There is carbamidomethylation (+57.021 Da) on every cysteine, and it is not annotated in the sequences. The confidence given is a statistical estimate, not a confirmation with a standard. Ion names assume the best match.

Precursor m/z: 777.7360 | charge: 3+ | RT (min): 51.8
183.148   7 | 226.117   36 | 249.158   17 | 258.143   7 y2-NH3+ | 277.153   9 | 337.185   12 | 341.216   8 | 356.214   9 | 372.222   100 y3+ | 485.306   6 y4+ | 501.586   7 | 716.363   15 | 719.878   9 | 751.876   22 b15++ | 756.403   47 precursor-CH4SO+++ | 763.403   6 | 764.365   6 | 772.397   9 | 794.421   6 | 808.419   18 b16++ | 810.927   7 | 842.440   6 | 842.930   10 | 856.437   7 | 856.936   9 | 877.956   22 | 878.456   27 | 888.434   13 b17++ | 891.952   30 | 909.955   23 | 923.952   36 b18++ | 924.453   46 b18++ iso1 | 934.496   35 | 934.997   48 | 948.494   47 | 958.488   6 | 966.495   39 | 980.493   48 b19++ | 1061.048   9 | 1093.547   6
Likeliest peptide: TRRPEVM[+15.9949]GGLGGFGALCALPQK
Certainty: 0.60
Close rivals: none of these - 0.40
Neutral mass: 2330.186 Da

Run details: The digesting enzyme was trypsin. The spectra come from Orbitrap Fusion Lumos, and fragmentation was by HCD.